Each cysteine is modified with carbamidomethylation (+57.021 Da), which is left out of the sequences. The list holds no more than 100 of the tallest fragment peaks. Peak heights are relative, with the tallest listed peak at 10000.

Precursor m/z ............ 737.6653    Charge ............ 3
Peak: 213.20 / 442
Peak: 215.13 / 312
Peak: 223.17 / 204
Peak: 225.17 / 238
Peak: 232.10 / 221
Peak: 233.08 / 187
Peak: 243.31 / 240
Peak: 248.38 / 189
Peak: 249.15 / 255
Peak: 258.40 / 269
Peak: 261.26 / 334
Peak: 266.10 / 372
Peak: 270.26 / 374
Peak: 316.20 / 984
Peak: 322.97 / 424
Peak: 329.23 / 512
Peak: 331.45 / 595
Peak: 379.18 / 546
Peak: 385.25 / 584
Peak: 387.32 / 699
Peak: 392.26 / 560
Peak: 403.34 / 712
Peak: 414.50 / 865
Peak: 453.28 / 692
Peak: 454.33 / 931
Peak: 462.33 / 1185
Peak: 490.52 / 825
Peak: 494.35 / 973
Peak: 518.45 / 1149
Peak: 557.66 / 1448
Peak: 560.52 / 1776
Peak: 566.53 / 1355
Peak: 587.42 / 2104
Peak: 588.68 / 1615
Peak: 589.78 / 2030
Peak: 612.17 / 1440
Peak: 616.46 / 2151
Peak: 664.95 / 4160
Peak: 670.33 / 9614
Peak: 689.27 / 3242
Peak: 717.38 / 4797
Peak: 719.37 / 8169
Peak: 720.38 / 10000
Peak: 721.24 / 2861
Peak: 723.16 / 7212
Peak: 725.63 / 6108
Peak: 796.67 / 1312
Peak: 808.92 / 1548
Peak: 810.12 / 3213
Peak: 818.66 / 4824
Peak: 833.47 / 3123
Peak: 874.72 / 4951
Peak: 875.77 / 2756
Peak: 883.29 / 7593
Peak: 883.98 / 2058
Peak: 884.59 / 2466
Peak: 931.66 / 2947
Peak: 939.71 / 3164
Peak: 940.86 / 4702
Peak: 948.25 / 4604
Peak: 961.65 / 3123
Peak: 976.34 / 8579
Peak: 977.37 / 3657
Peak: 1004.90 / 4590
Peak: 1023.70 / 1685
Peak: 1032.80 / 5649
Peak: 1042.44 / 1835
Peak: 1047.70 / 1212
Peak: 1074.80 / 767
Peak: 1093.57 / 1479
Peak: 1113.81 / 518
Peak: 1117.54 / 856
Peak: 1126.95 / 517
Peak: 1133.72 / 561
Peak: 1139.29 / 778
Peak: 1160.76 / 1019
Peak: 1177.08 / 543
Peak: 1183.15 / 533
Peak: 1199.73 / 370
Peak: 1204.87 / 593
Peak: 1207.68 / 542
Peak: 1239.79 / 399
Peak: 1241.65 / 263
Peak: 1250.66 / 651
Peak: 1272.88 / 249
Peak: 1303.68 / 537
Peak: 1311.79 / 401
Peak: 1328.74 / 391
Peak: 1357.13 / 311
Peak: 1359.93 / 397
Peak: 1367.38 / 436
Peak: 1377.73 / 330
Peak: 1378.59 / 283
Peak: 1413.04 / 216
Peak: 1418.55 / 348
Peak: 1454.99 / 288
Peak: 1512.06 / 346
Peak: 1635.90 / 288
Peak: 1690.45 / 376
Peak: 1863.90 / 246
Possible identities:
* SDLEM(ox)QYETLQEELMALK, carrying an aluminium ion in place of three protons (+23.958 Da) at an undetermined site (prob. 0.90)
Source protein: Keratin, type I cytoskeletal 9 (KRT9, P35527); Protein positions: 272-289; Organism: Homo sapiens
Labelled peaks:
331.45	y3
462.33	y4
833.47	y7
961.65	y8
1074.80	y9
588.68	y10(2+)
1328.74	y11
664.95	y11(2+)
883.98	y14(2+)
948.25	y15(2+)
1004.90	y16(2+)
316.20	b3
720.38	b6
883.29	b7
1250.66	b10
818.66	b13(2+)
940.86	b15(2+)
976.34	b16(2+)
1032.80	b17(2+)
243.31	y2-NH3
560.52	b9-H2O(2+)
810.12	b13-H2O(2+) or y13(2+)
721.24	b6 iso1

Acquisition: Derived from Arabidopsis thaliana. Proteins were proteolysed with trypsin. Instrument used: LTQ Orbitrap Velos. Expect fragment mass errors of up to 0.5 m/z.